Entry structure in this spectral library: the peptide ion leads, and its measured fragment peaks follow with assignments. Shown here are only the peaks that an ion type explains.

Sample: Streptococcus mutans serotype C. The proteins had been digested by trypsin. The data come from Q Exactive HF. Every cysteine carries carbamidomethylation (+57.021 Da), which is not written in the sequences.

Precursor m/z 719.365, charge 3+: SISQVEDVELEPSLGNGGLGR
157.097 = 56 = int. PS-CO; 167.081 = 60 = int. PS-H2O; 173.128 = 208 = a2
175.119 = 24 = y1; 185.092 = 80 = int. PS; 201.123 = 95 = b2
215.138 = 31 = int. EL-CO; 216.095 = 99 = int. SQ; 225.123 = 22 = int. EL-H2O
229.118 = 38 = int. VE; 232.140 = 33 = y2; 243.134 = 58 = int. EL
315.167 = 34 = int. SQV; 344.145 = 63 = int. VED; 398.202 = 37 = b4-H2O
402.245 = 32 = y4; 416.215 = 32 = b4; 444.209 = 23 = int. SQVE
455.742 = 20 = y10-NH3 2+; 459.267 = 90 = y5; 464.253 = 234 = y10 2+
473.186 = 31 = int. EDVE; 497.271 = 40 = b5-H2O; 515.282 = 52 = b5
573.312 = 86 = y6; 613.301 = 47 = y7-NH3; 626.315 = 26 = b6-H2O
630.331 = 481 = y7; 644.325 = 20 = b6; 726.382 = 21 = y8-NH3
741.342 = 40 = b7-H2O; 743.416 = 211 = y8; 759.352 = 59 = b7
812.431 = 27 = y9-H2O; 813.420 = 29 = y9-NH3; 830.446 = 259 = y9
840.415 = 70 = b8-H2O; 858.421 = 41 = b8; 909.490 = 61 = y10-H2O
910.481 = 74 = y10-NH3; 927.500 = 1000 = y10; 969.452 = 52 = b9-H2O
987.462 = 61 = b9; 1038.530 = 40 = y11-H2O; 1056.541 = 93 = y11
1169.621 = 40 = y12; 1298.670 = 25 = y13
Posterior probability: 99%

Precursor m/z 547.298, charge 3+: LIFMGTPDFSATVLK
120.081 = 1000 = immonium F; 129.102 = 234 = y1-H2O; 130.086 = 170 = y1-NH3
131.082 = 47 = int. GT-CO; 145.097 = 43 = int. AT-CO; 147.113 = 244 = y1
159.076 = 60 = int. GT; 173.092 = 42 = int. AT; 185.093 = 138 = int. PD-CO
199.180 = 726 = a2; 213.087 = 380 = int. PD; 227.175 = 310 = b2
233.164 = 63 = int. IF-CO; 235.107 = 464 = int. FS; 251.120 = 287 = int. FM-CO
254.150 = 53 = int. ATV-H2O; 260.197 = 334 = y2; 261.158 = 44 = int. IF
272.160 = 53 = int. ATV; 279.116 = 145 = int. FM; 336.138 = 70 = int. FMG
359.262 = 72 = y3; 374.244 = 82 = b3; 460.316 = 86 = y4
531.354 = 117 = y5; 618.386 = 365 = y6; 765.449 = 368 = y7
880.469 = 236 = y8; 959.512 = 55 = y9-H2O; 977.529 = 249 = y9
1135.601 = 71 = y11
Posterior probability: 99%

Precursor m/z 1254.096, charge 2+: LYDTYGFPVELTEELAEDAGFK
197.128 = 50 = int. PV; 217.081 = 52 = int. DT; 237.123 = 27 = int. TY-CO
249.159 = 147 = a2; 265.118 = 82 = int. TY; 277.154 = 53 = b2
279.098 = 28 = int. YD; 322.141 = 35 = int. TYG; 326.170 = 110 = int. PVE
351.204 = 41 = y3; 362.135 = 171 = int. YDT-H2O; 368.160 = 40 = int. YGF
380.144 = 139 = int. YDT; 392.180 = 131 = b3; 422.239 = 125 = y4
437.165 = 87 = int. DTYG; 439.257 = 49 = int. PVEL; 475.219 = 34 = b4-H2O
493.226 = 86 = b4; 537.264 = 151 = y5; 666.304 = 102 = y6
737.343 = 161 = y7; 842.364 = 29 = b7-H2O; 850.430 = 104 = y8
979.470 = 86 = y9; 1108.503 = 87 = y10; 1209.560 = 213 = y11
1322.632 = 162 = y12; 1451.679 = 141 = y13; 1629.786 = 88 = y15-H2O
1647.808 = 1000 = y15; 1794.885 = 50 = y16; 2014.953 = 37 = y18
Posterior probability: 99%